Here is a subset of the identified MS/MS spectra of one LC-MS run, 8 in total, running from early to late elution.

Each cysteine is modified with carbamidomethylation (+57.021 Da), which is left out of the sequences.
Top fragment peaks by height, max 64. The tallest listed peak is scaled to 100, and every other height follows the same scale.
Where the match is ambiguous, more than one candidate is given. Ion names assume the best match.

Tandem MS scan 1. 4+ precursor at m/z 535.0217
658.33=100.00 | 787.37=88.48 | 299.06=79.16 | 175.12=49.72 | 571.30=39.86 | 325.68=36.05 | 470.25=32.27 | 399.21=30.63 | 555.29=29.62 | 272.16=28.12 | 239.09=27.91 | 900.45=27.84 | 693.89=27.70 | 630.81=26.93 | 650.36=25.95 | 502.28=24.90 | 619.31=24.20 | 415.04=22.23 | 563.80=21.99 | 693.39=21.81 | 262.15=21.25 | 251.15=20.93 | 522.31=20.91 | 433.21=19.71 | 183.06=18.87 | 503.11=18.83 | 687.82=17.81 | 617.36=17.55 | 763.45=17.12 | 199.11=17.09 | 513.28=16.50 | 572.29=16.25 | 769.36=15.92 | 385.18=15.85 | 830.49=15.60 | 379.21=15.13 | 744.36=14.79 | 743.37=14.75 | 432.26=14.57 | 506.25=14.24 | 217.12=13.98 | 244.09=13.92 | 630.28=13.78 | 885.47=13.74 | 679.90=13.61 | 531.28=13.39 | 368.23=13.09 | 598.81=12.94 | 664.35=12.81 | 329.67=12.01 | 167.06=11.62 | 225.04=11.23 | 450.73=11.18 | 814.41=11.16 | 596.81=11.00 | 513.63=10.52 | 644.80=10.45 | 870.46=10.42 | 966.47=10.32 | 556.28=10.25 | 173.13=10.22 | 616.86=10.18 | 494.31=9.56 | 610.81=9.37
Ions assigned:
175.12 y1
262.15 y2
399.21 y3
470.25 y4
571.30 y5
658.33 y6
329.67 y6²⁺
787.37 y7
900.45 y8
450.73 y8²⁺
687.82 y13²⁺
744.36 y14²⁺
272.16 b2
522.31 b4
650.36 b5
325.68 b5²⁺
763.45 b6
555.29 b10²⁺
619.31 b11²⁺
769.36 y7-H2O
385.18 y7-H2O²⁺
506.25 y9-NH3²⁺
610.81 b11-NH3²⁺
494.31 a4
244.09 int. DQ
251.15 int. LH
379.21 int. LHQ
Peptide matches:
1. [Acetyl]-TKLHQLSGSDQLESTAHSR (0.99)
Error: +0.8 ppm; Backbone bonds with an ion: 13 of 18; Neutral mass: 2136.058 Da

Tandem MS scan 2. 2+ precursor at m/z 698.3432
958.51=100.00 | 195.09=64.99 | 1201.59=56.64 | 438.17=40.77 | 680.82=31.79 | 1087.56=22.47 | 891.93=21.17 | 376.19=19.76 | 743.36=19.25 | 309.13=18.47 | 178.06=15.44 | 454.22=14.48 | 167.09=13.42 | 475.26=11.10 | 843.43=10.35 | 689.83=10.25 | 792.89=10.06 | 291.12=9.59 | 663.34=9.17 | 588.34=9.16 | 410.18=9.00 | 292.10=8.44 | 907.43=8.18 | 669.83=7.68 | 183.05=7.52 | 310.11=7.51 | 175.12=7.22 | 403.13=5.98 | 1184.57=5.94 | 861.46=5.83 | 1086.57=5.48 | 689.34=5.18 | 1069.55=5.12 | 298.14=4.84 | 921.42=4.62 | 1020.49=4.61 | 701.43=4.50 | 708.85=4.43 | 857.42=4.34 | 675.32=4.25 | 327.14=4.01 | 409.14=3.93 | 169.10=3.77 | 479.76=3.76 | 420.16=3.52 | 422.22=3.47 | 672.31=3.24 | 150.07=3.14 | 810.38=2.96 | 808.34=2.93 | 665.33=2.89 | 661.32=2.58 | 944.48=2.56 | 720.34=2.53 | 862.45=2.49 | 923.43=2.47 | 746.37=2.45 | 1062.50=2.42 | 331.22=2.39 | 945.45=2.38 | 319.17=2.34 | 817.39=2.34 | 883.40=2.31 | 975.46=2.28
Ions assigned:
175.12 y1
319.17 y3
376.19 y4
475.26 y5
588.34 y6
701.43 y7
861.46 y8
958.51 y9
479.76 y9²⁺
1087.56 y10
1201.59 y11
669.83 y12²⁺
195.09 b2
309.13 b3
438.17 b4
808.34 b7
921.42 b8
1020.49 b9
1069.55 y10-H2O
1184.57 y11-NH3
661.32 y12-NH3²⁺
291.12 b3-H2O
292.10 b3-NH3
420.16 b4-H2O
167.09 a2
410.18 a4
689.34 precursor-H2O²⁺
689.83 precursor-NH3²⁺
Peptide matches:
1. GHNQ[Deamidated]PCLLVGSGR (0.98)
Error: -0.5 ppm; Backbone bonds with an ion: 11 of 12; Neutral mass: 1394.672 Da

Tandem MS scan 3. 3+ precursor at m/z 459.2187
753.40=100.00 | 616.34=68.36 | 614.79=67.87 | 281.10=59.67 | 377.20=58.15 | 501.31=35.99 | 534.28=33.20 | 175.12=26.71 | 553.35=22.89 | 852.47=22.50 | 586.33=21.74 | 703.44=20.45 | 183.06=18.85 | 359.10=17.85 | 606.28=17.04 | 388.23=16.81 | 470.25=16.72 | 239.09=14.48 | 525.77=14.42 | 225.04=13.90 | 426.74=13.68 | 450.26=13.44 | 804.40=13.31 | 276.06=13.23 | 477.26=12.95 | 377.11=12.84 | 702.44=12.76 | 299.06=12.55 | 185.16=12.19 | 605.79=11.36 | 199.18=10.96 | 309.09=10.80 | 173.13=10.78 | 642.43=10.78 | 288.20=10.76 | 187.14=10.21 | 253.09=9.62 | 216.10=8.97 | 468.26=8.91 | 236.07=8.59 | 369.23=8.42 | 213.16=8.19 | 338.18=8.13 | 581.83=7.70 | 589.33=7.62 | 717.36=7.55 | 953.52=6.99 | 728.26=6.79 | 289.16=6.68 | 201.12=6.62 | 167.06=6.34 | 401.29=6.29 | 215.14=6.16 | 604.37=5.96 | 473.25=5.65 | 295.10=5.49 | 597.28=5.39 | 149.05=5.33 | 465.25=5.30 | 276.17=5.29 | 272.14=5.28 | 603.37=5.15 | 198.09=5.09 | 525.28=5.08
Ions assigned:
175.12 y1
289.16 y2
388.23 y3
501.31 y4
616.34 y5
753.40 y6
377.20 y6²⁺
852.47 y7
426.74 y7²⁺
953.52 y8
477.26 y8²⁺
614.79 y10²⁺
272.14 y2-NH3
468.26 y8-H2O²⁺
525.77 y9-H2O²⁺
605.79 y10-H2O²⁺
606.28 y10-NH3²⁺
173.13 int. TV-CO
185.16 int. IV-CO
201.12 int. TV
213.16 int. IV
253.09 int. HD
276.06 int. CN[Deamidated]
338.18 int. TVH
359.10 int. CN[Deamidated]T-H2O
377.11 int. CN[Deamidated]T
465.25 int. VHDI
Peptide matches:
1. FCN[Deamidated]TVHDIVNR (0.99)
Error: -0.6 ppm; Backbone bonds with an ion: 9 of 10; Neutral mass: 1374.634 Da

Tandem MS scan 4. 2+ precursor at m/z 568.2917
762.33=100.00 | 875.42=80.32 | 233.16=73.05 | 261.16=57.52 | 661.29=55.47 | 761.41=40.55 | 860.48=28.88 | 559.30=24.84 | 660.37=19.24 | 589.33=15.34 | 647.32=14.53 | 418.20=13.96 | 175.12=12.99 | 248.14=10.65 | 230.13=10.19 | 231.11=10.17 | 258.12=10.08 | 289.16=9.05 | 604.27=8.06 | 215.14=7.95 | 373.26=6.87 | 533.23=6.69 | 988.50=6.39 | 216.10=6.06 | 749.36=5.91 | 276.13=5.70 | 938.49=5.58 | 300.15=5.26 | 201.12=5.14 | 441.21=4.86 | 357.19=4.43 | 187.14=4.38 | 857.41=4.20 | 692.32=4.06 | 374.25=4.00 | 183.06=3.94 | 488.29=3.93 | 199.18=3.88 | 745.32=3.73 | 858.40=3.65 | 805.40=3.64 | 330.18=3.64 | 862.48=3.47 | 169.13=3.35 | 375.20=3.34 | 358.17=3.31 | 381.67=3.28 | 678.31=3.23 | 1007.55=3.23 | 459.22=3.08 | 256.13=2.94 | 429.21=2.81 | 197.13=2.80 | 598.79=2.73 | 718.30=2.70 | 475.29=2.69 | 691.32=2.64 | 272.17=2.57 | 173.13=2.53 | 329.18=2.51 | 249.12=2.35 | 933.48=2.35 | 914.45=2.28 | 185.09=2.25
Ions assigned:
175.12 y1
289.16 y2
418.20 y3
533.23 y4
604.27 y5
661.29 y6
762.33 y7
381.67 y7²⁺
875.42 y8
988.50 y9
261.16 b2
374.25 b3
475.29 b4
745.32 y7-NH3
857.41 y8-H2O
858.40 y8-NH3
429.21 y8-H2O²⁺
233.16 a2
187.14 int. IT-CO
197.13 int. IT-H2O
215.14 int. IT
Peptide matches:
1. FLITGADQ[Deamidated]NR (0.85)
2. FLITGADQN[Deamidated]R (0.10)
The doubt is over which residue is modified.
Error: +1.7 ppm; Backbone bonds with an ion: 9 of 9; Neutral mass: 1134.569 Da

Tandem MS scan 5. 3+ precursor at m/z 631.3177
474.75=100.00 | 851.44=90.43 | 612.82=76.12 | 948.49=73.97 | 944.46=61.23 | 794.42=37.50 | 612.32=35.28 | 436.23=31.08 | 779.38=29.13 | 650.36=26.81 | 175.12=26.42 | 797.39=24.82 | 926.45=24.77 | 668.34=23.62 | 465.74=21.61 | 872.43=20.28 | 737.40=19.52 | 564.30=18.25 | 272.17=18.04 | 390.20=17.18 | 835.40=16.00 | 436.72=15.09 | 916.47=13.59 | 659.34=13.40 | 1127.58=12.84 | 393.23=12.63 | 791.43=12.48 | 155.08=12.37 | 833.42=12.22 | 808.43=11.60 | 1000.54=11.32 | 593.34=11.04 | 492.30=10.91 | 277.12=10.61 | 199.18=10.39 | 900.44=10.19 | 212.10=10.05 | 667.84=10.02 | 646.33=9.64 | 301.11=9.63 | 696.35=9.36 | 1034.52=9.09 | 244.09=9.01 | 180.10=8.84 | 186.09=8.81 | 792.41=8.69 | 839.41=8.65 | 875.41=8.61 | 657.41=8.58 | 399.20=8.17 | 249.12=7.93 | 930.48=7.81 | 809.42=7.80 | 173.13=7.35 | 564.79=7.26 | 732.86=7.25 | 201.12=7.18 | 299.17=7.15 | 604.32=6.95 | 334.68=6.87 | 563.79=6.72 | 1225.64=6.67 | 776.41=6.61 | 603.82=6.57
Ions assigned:
175.12 y1
393.23 y3
593.34 y5
650.36 y6
737.40 y7
794.42 y8
851.44 y9
948.49 y10
474.75 y10²⁺
299.17 b2
436.23 b3
696.35 b5
797.39 b6
399.20 b6²⁺
944.46 b7
776.41 y8-H2O
833.42 y9-H2O
930.48 y10-H2O
465.74 y10-H2O²⁺
779.38 b6-H2O
390.20 b6-H2O²⁺
926.45 b7-H2O
916.47 a7
155.08 int. PG
173.13 int. TV-CO
201.12 int. TV
212.10 int. PGG
249.12 int. TF
Peptide matches:
1. [Acetyl]-KQHPYTFPGGSGTVFAR (0.95)
Error: -3.4 ppm; Backbone bonds with an ion: 12 of 16; Neutral mass: 1890.931 Da

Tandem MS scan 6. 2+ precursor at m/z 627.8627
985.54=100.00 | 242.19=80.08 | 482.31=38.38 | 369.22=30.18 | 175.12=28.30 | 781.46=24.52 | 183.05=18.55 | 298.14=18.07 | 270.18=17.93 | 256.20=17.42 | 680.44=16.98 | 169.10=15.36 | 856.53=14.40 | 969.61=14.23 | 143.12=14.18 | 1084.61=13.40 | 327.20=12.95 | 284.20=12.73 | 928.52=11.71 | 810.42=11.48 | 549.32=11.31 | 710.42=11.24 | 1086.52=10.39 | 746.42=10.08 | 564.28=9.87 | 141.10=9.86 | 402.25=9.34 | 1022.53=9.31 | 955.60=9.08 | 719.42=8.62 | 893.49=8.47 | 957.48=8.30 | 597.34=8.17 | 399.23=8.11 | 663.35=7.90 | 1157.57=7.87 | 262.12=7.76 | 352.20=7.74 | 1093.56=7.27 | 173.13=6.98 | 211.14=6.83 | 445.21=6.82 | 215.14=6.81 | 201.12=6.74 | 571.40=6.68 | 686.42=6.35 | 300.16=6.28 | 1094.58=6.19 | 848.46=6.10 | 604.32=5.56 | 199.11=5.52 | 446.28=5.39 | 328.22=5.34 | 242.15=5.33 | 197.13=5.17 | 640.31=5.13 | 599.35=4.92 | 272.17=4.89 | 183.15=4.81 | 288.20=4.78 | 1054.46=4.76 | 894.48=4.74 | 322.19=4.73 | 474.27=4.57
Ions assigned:
175.12 y1
272.17 y2
369.22 y3
482.31 y4
597.34 y5
710.42 y6
781.46 y7
928.52 y8
985.54 y9
1084.61 y10
270.18 b2
327.20 b3
474.27 b4
352.20 y3-NH3
143.12 a1
242.19 a2
446.28 a4
183.15 int. LP-CO
211.14 int. LP
300.16 int. ALD
Peptide matches:
1. [Acetyl]-KVGFALDLPPR (0.99)
Error: -1.9 ppm; Backbone bonds with an ion: 10 of 10; Neutral mass: 1253.711 Da

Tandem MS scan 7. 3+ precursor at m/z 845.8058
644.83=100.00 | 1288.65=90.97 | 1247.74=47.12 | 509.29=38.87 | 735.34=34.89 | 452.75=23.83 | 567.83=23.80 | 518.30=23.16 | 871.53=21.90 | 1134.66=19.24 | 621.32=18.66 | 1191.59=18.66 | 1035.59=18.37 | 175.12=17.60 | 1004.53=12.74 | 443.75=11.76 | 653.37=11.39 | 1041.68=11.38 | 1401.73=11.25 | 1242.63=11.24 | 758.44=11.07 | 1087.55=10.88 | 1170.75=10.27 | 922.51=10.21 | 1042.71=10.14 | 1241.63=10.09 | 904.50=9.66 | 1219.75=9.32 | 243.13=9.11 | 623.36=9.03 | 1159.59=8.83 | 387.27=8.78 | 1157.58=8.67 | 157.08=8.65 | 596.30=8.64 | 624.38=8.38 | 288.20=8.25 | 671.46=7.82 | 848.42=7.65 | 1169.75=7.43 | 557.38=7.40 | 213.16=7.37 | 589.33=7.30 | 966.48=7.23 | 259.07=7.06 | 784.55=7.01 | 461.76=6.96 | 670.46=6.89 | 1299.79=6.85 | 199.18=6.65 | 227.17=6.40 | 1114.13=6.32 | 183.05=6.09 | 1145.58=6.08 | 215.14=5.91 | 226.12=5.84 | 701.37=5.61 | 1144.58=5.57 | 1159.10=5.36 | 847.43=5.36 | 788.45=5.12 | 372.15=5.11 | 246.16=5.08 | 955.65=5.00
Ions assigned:
175.12 y1
589.33 y5
966.48 y8
1191.59 y10
596.30 y10²⁺
1288.65 y11
644.83 y11²⁺
1401.73 y12
701.37 y12²⁺
623.36 b5
922.51 b8
461.76 b8²⁺
1035.59 b9
518.30 b9²⁺
1134.66 b10
567.83 b10²⁺
1247.74 b11
624.38 b11²⁺
904.50 b8-H2O
452.75 b8-H2O²⁺
509.29 b9-H2O²⁺
1219.75 a11
213.16 int. LV
215.14 int. TL
226.12 int. QP
Peptide matches:
1. [Acetyl]-RPKAQPTTLVLPPQYVDDVISR (0.90)
Error: +3.9 ppm; Backbone bonds with an ion: 9 of 21; Neutral mass: 2534.396 Da

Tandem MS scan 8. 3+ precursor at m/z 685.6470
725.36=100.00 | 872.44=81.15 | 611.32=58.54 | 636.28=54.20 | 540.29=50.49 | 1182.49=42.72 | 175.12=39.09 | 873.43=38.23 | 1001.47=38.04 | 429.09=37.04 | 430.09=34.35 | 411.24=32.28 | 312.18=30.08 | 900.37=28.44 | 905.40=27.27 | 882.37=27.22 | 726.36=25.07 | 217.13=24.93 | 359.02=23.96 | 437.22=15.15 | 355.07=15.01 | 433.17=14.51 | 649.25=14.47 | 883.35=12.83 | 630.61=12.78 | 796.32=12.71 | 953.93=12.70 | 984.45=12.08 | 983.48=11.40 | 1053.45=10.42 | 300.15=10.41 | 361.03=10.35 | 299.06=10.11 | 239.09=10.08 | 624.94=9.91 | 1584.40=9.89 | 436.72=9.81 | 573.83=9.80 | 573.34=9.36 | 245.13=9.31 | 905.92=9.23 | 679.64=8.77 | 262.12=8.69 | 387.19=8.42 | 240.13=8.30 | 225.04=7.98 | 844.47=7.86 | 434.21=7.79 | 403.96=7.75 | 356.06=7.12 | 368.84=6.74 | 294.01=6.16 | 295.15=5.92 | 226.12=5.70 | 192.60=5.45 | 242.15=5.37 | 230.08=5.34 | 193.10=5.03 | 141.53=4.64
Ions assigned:
175.12 y1
312.18 y2
411.24 y3
540.29 y4
611.32 y5
725.36 y6
872.44 y7
436.72 y7²⁺
1001.47 y8
295.15 y2-NH3
984.45 y8-NH3
679.64 precursor-H2O³⁺
262.12 int. FN
300.15 int. AEV
433.17 int. PGYD
649.25 int. PGYDSE
Peptide matches:
1. [Carbamyl]-FPGYDSESKEFNAEVHR (0.99)
Error: +3.0 ppm; Backbone bonds with an ion: 8 of 16; Neutral mass: 2053.919 Da

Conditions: Organism(s): Homo sapiens. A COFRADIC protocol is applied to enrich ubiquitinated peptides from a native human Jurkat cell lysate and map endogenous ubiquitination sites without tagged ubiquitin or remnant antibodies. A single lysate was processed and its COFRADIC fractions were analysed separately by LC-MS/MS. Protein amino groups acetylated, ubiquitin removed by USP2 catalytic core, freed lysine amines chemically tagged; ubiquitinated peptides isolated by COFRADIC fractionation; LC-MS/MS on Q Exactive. Sample conditions: run type: fraction series; strain: Jurkat; material: cell lysate; extract: ubiquitinated peptides (COFRADIC enrichment); method: Q Exactive. Digestion was done with trypsin. The fragments were produced by HCD.